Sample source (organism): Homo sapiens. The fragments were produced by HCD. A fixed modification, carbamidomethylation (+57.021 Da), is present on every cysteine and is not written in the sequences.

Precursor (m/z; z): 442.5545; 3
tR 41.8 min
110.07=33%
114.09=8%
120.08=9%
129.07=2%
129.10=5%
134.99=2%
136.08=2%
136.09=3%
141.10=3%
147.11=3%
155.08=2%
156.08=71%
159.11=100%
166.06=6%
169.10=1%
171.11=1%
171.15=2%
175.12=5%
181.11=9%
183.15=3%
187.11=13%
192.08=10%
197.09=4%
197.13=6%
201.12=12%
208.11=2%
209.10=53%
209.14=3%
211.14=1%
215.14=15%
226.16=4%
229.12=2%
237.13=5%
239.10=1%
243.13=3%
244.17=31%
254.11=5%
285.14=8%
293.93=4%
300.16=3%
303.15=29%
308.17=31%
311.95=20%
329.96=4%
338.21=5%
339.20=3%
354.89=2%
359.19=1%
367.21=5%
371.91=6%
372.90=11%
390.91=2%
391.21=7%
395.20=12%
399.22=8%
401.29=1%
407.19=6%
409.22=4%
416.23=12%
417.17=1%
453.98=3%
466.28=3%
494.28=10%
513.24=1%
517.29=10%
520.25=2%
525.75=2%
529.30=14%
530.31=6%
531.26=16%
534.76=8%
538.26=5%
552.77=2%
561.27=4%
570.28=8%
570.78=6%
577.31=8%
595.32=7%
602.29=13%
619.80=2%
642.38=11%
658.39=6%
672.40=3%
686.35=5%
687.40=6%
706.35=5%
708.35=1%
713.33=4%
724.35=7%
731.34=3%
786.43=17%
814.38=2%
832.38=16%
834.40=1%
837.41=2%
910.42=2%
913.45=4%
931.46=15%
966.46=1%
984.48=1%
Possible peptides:
1. SVAHVTEADLFH, probability 99%
Elemental formula: C59H88N16O19
Calculated monoisotopic mass: 1324.6412 Da
Backbone bonds with an ion: 11 of 11
Protein: CCR4-NOT transcription complex subunit 1 (CNOT1, A5YKK6)
Protein positions: 1775-1786
Fragment annotation:
110.07 immonium H
120.08 immonium F
156.08 y1
159.11 a2
169.10 b2-H2O
171.11 VA internal
181.11 AH-CO internal
187.11 b2
201.12 VT internal
209.10 AH internal
209.14 HV-CO internal
229.12 DL internal
237.13 HV internal
285.14 y2-H2O
300.16 ADL internal
303.15 y2
308.17 VAH internal
367.21 a4
395.20 b4
409.22 AHVT internal
416.23 y3
417.17 TEAD internal
466.28 a5
494.28 b5
513.24 y4-H2O
525.75 y9-H2O^2
531.26 y4
534.76 y9^2
561.27 y10-H2O^2
570.28 y10^2
577.31 b6-H2O
595.32 b6
602.29 y5
619.80 y11^2
706.35 b7-H2O
713.33 y6-H2O
724.35 b7
731.34 y6
814.38 y7-H2O
832.38 y7
910.42 b9
913.45 y8-H2O
931.46 y8